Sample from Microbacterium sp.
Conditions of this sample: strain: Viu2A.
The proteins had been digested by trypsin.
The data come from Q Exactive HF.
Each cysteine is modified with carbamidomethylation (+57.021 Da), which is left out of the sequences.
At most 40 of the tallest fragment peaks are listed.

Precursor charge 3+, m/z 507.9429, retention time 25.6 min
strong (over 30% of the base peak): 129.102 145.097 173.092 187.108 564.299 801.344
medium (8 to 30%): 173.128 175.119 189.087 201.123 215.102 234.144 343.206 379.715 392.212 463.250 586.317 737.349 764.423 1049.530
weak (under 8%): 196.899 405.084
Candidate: TATAKDGLTVTASASK
Confidence: 0.90
Elemental formula: C63H112N18O25 | Monoisotopic mass: 1520.8046 Da | Bond coverage: 7 of 15 | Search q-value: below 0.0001 | Order not fixed by the main ion series: T1-A2, T3-K5, D6-L8, T9-V10, S13-A14, S15-K16
Fragment annotation:
m/z 129.102: y1-H2O+
m/z 145.097: a2+
m/z 173.092: b2+
m/z 173.128: internal TV-CO
m/z 201.123: internal TV
m/z 234.144: y2+
m/z 392.212: y4+
m/z 463.250: y5+
m/z 564.299: y6+
m/z 764.423: y8+
m/z 1049.530: y11+